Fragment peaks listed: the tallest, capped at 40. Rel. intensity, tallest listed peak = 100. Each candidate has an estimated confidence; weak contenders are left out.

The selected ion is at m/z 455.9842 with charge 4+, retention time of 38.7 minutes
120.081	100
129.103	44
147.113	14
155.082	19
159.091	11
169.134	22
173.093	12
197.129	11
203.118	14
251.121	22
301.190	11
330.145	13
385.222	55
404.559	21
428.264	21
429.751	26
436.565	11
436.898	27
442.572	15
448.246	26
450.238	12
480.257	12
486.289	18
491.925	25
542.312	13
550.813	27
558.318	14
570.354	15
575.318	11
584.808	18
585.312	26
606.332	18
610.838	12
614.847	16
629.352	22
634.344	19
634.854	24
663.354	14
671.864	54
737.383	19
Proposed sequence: EAFMNQEITKAFHVR 99%
Mods: none | Molecular formula: C81H125N23O23S | Calculated mass: 1819.9039 Da | Share of listed intensity explained: 46% | Bond coverage: 8 of 14 | Observed mass: 1819.908 Da
Labelled peaks:
* 558.318 = y4
* 629.352 = y5 +A
* 429.751 = y7++ +TK
* 486.289 = y8++ +I
* 550.813 = y9++ +E
* 614.847 = y10++ +Q
* 671.864 = y11++ +N
* 448.246 = y11+++
* 737.383 = y12++ +M
* 491.925 = y12+++
* 606.332 = y10-NH3++
* 663.354 = y11-NH3++
* 330.145 = b3-H2O
* 173.093 = a2
* 120.081 = F immonium

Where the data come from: Sample conditions: run type: standard. Fragmentation mode: HCD. These are synthetic peptides, not a digest.